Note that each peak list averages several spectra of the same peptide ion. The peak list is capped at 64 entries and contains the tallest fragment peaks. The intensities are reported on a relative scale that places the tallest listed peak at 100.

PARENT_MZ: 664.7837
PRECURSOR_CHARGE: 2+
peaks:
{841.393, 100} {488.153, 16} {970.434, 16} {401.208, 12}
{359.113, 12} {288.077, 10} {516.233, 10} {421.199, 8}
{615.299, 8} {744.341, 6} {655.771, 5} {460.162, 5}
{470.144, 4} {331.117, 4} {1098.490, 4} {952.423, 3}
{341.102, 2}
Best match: DDGAEPEVDPER, probability 99%
Chemical formula: C53H81N15O25
Monoisotopic mass: 1327.5528 Da
Backbone bonds with an ion: 8 of 11
Order not shown by the fragments: P10-R12
Peak labels:
b3 288.077
a4 331.117
b4-H2O 341.102
b4 359.113
y3 401.208
y7 2+ 421.199
a5 460.162
b5-H2O 470.144
b5 488.153
y4 516.233
y5 615.299
precursor-H2O 2+ 655.771
y6 744.341
y7 841.393
y8-H2O 952.423
y8 970.434
y10 1098.490

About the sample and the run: Sample source (organism): Zea mays. Note that fragmentation was by CID.